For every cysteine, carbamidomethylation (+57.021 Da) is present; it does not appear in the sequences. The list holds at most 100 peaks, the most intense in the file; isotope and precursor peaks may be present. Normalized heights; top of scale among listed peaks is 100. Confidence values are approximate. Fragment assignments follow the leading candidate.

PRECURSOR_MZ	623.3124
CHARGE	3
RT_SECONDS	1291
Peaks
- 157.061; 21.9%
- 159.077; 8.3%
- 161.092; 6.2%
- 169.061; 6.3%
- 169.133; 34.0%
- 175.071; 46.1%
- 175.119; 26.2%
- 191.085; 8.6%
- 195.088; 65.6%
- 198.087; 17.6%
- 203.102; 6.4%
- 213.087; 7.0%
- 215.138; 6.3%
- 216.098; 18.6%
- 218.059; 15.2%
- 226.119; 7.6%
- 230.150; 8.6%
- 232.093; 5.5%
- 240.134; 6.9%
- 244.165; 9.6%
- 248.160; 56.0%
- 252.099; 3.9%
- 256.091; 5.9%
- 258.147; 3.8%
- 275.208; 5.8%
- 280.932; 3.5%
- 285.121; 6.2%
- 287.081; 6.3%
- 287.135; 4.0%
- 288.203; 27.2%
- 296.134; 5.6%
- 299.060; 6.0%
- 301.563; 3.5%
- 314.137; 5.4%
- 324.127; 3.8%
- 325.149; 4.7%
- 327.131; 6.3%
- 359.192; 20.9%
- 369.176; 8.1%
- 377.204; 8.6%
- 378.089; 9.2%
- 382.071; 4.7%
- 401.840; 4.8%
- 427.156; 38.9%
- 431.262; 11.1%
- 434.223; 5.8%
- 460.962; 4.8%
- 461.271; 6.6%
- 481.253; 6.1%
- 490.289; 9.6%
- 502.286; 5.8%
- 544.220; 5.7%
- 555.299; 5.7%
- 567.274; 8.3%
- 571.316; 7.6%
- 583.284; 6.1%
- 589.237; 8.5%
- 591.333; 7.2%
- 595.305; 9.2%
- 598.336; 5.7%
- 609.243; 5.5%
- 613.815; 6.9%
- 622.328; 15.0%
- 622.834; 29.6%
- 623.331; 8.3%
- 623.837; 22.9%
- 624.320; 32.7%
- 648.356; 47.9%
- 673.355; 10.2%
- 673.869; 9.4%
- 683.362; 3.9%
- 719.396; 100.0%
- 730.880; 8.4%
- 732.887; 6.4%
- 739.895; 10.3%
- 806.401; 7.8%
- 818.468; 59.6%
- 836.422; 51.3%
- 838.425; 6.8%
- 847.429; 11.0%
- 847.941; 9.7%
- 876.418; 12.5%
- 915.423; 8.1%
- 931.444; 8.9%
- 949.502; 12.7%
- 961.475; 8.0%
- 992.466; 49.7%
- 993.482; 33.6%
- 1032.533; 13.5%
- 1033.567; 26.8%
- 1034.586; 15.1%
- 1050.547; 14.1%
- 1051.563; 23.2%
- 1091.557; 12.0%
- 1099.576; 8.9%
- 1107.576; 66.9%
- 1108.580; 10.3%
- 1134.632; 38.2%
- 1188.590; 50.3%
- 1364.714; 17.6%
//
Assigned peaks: y7 719.396; y8 818.468; y2 248.160; y6 648.356; b2 175.071; y11 1134.632; b2-H2O 157.061; y3-H2O 359.192; int GSA 216.098; y13 1364.714; int GSA-H2O 198.087; y17^2 847.429; y14^2 739.895; y4 490.289; y13-H2O^2 673.869; y3 377.204; y2-H2O 230.150; y14-H2O^2 730.880; y5 591.333; y17-H2O^2 838.425; b3 232.093; int ANT 287.135
Candidate: SSGSANTETSKVAGTLETK
Certainty: 0.99
Modified residues: none | Molecular formula: C75H130N22O33 | Calculated mass: 1866.9171 Da | Error: -0.9 ppm | Intensity explained: 33% | Cleavages seen: 12 of 18 | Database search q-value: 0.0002 | Precursor neutral mass: 1866.915 Da

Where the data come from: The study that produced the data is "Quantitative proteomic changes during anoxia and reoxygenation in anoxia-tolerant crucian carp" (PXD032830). Enzyme: trypsin. Measurements were performed with Q Exactive as the instrument.